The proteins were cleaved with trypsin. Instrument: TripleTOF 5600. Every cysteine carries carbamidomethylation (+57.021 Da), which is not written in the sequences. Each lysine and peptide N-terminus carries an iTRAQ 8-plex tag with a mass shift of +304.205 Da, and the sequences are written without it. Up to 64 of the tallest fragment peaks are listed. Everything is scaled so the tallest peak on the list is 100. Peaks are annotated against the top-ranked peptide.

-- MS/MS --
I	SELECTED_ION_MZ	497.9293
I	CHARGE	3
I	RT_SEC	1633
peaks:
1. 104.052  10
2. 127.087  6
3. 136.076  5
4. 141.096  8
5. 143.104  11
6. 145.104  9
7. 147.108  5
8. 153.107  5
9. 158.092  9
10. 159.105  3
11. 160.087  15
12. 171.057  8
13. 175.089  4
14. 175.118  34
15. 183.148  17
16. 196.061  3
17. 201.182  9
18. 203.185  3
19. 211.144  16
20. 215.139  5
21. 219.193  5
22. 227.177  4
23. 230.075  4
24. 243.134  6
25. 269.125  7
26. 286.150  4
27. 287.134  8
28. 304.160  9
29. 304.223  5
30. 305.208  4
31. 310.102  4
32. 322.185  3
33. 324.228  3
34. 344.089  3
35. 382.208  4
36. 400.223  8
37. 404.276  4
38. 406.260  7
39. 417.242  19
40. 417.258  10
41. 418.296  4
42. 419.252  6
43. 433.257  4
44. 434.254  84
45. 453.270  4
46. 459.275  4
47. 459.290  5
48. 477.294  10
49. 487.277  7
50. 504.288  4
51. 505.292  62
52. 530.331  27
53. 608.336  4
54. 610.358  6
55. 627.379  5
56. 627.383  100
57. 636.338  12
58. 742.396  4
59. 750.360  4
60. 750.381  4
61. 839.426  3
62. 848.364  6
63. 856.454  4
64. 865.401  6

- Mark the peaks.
  175.118 [y1 +R], 304.160 [y2 +E], 417.242 [y3 +L], 530.331 [y4 +L], 627.383 [y5 +P], 742.396 [y6 +D], 856.454 [y7 +N], 434.254 [b1 +E], 505.292 [b2 +A], 636.338 [b3 +M], 750.381 [b4 +N], 865.401 [b5 +D], 158.092 [y1-NH3], 286.150 [y2-H2O], 287.134 [y2-NH3], 400.223 [y3-NH3], 610.358 [y5-NH3], 839.426 [y7-NH3], 487.277 [b2-H2O], 848.364 [b5-NH3], 406.260 [a1], 477.294 [a2], 608.336 [a3], 183.148 [int(PL-CO)], 211.144 [int(PL)], 215.139 [int(LE-CO)], 227.177 [int(LL)], 230.075 [int(ND)], 243.134 [int(LE)], 324.228 [int(PLL)], 453.270 [int(PLLE)], 104.052 [Imm-M]

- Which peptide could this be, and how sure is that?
  EAMNDPLLER (confidence 0.99)